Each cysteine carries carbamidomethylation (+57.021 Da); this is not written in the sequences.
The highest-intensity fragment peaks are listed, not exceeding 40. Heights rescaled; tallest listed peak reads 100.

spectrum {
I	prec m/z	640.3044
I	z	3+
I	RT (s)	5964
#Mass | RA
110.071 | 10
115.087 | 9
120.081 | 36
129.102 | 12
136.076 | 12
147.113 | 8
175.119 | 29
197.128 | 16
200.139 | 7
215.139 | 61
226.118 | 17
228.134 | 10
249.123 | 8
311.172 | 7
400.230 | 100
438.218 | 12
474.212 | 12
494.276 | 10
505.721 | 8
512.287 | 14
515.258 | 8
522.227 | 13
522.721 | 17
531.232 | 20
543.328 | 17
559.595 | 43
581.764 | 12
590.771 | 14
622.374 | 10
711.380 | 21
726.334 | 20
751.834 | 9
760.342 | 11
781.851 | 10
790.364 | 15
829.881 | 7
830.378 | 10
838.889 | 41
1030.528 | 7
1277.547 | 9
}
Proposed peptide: ELPQLVNDNFPVDPQR with a calcium ion in place of two protons (+37.947 Da); the site is not settled - 0.40
Matched peaks: [(175.12, "y1"), (400.23, "y3"), (515.26, "y4"), (711.38, "y6"), (726.33, "y12²⁺"), (790.36, "y13²⁺"), (838.89, "y14²⁺"), (559.60, "y14³⁺"), (781.85, "y13-NH3²⁺"), (829.88, "y14-H2O²⁺"), (830.38, "y14-NH3²⁺"), (215.14, "a2"), (197.13, "int PV"), (226.12, "int PQ"), (120.08, "immonium F")]

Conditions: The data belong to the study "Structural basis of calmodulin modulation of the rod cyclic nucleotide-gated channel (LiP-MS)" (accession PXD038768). Organism(s): Bos taurus. Sample details: material: rod outer segment membranes. Protease used: trypsin. Which instrument and fragmentation? Orbitrap Exploris 480 and HCD.